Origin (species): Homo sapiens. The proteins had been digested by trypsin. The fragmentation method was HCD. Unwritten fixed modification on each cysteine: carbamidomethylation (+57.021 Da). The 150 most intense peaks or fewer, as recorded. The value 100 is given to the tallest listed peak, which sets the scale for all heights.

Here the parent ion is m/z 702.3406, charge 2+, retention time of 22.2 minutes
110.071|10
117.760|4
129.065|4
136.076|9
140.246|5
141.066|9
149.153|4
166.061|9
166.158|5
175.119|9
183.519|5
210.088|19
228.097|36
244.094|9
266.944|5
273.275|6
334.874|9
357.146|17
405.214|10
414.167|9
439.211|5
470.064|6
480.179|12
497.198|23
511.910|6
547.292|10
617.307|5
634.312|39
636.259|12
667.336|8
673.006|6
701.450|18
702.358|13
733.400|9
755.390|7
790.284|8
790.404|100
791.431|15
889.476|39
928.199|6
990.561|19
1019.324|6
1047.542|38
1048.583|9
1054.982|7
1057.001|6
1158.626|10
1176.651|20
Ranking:
- (+42.01)-ANEGTVGVSAATER (confidence 0.99)
Modifications: acetylation on the N-terminus
Chemical formula: C56H94N18O24
Calculated monoisotopic mass: 1402.6688 Da
Explained intensity: 56%
Cleavages seen: 10 of 13
Protein match: Alkaline phosphatase, tissue-nonspecific isozyme (ALPL, P05186)
Residues: 123-136
Taxon: Homo sapiens
Precursor neutral mass: 1402.667 Da
Order not fixed by the main ion series: A1-N2, T12-E13
Peak annotations: 175.119: y1, 210.088: b2-H2O, 228.097: b2, 244.094: internal-NE, 357.146: b3, 405.214: y3, 414.167: b4, 497.198: b5-H2O, 547.292: y5, 634.312: y6, 733.400: y7, 790.404: y8, 889.476: y9, 1047.542: y11